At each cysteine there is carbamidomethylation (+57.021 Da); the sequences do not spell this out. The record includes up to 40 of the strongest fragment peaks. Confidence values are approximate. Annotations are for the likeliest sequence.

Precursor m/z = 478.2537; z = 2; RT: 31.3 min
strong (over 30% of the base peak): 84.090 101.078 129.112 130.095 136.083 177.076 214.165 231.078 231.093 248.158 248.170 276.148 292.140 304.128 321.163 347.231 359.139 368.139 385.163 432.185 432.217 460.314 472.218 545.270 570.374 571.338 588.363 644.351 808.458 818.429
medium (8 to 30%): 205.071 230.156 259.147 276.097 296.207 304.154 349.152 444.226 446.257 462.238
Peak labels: 248.16 y2 +TK | 347.23 y3 +V | 460.31 y4 +I | 588.36 y5 +Q | 808.46 y7 +GY | 571.34 y5-NH3 | 304.13 b3-CH4SO | 545.27 b5-CH4SO
Likeliest peptide: M[Oxidation]GYQIVTK [confident, 99%]
Mods: oxidation on M1; Calculated monoisotopic mass: 954.4845 Da; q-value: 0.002; Residues whose order the peaks leave open: G2-Y3, T7-K8

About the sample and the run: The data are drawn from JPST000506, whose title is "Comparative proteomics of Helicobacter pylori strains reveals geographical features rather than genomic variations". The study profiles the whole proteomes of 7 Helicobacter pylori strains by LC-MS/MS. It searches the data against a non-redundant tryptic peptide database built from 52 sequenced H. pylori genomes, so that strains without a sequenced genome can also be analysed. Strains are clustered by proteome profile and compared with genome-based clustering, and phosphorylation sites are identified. Experimental condition: organism: Helicobacter pylori. Protease for the digest: trypsin.